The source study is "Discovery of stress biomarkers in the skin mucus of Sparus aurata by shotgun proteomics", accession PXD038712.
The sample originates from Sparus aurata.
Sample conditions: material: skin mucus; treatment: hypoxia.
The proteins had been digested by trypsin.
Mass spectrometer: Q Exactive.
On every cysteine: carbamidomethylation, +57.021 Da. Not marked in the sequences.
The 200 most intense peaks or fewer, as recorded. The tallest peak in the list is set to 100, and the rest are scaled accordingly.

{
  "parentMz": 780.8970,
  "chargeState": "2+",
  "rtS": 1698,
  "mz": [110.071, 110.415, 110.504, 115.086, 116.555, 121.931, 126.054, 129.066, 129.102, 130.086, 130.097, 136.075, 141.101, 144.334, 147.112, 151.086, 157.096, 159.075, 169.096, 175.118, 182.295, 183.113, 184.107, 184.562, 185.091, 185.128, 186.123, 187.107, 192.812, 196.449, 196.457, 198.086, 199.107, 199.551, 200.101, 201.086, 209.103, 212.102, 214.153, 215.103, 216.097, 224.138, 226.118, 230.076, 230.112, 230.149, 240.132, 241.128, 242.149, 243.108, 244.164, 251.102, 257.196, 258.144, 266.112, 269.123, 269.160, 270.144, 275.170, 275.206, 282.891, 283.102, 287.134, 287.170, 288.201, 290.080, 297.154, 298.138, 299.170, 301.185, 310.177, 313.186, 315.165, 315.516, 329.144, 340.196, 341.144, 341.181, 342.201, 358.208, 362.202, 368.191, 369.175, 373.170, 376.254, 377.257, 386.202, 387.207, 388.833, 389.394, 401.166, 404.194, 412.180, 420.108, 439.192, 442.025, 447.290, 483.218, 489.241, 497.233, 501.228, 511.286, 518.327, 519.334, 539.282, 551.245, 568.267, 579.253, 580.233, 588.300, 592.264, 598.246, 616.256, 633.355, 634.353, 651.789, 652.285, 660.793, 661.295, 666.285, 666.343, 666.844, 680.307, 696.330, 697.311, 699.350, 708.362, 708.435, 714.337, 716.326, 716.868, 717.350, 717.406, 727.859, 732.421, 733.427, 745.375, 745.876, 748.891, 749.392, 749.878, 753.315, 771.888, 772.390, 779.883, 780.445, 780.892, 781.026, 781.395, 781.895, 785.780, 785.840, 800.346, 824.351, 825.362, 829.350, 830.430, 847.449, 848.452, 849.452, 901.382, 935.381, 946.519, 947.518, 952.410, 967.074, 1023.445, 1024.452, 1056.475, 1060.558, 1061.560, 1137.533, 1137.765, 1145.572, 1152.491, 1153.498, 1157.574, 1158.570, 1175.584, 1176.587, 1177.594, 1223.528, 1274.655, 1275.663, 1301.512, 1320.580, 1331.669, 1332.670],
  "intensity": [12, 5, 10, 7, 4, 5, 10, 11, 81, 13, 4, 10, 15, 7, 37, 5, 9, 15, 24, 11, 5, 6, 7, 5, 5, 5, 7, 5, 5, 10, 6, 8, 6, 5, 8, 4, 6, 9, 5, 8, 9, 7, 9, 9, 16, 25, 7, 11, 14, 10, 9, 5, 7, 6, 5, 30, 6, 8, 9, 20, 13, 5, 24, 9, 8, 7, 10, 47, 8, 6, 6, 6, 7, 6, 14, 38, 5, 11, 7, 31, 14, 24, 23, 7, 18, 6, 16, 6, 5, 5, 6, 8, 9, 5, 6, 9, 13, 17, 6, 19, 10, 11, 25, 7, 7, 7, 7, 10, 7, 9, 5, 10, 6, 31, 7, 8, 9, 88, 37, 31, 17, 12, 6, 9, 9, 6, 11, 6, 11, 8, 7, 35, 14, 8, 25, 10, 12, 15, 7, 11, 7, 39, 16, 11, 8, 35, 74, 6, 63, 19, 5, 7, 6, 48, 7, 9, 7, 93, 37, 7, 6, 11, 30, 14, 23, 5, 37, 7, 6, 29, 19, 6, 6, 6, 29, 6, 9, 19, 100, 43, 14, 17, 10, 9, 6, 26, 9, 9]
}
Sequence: AGTGVDNVDVDAATKK (0.99)
Mods: none; Calculated mass: 1559.7791 Da; Mass error: +0.2 ppm; Explained intensity: 48%; Cleavages seen: 15 of 15; Source protein: D-3-phosphoglycerate dehydrogenase (PHGDH, A0A671YUI3); Species: Sparus aurata; Observed mass: 1559.779 Da
Peak annotations: 129.066: b2 | 129.102: y1-H2O | 130.086: y1-NH3 | 147.112: y1 | 198.086: int GTG-H2O | 212.102: b3-H2O | 216.097: int GTG | 230.112: b3 | 240.132: int TGV-H2O | 257.196: y2-H2O | 258.144: int TGV | 269.123: b4-H2O | 275.206: y2 | 287.134: b4 | 301.185: int ATK | 315.165: int GTGV | 329.144: int VDN | 358.208: a5 | 368.191: b5-H2O | 373.170: int TGVD | 376.254: y3 | 377.257: y3 13C | 386.202: b5 | 387.207: b5 13C | 401.166: int DVDA | 447.290: y4 | 483.218: b6-H2O | 501.228: b6 | 518.327: y5 | 519.334: y5 13C | 588.300: y11(2+) | 598.246: b7-NH3 | 633.355: y6 | 634.353: y6 13C | 666.343: y13(2+) | 666.844: y13(2+) 13C | 696.330: b8-H2O | 697.311: b8-NH3 | 714.337: b8 | 716.868: y14(2+) | 732.421: y7 | 733.427: y7 13C | 745.375: y15(2+) | 745.876: y15(2+) 13C | 771.888: precursor-H2O(2+) | 772.390: precursor-H2O(2+) 13C | 780.892: precursor(2+) | 781.395: precursor(2+) 13C | 781.895: precursor(2+) 13C2 | 847.449: y8 | 848.452: y8 13C | 849.452: y8 13C2 | 946.519: y9 | 947.518: y9 13C | 1060.558: y10 | 1061.560: y10 13C | 1157.574: y11-H2O | 1175.584: y11 | 1176.587: y11 13C | 1177.594: y11 13C2 | 1274.655: y12 | 1275.663: y12 13C | 1331.669: y13 | 1332.670: y13 13C
Probably mixed in: AGLPAEAQASSGCSGAK [z=2] - 242.149: b3 | 275.170: y3 | 362.202: y4 | 539.282: b6 | 579.253: y6 | 666.285: y7 | 753.315: y8 | 824.351: y9 | 952.410: y10 | 1023.445: y11 | 1152.491: y12 | 1223.528: y13 | 1320.580: y14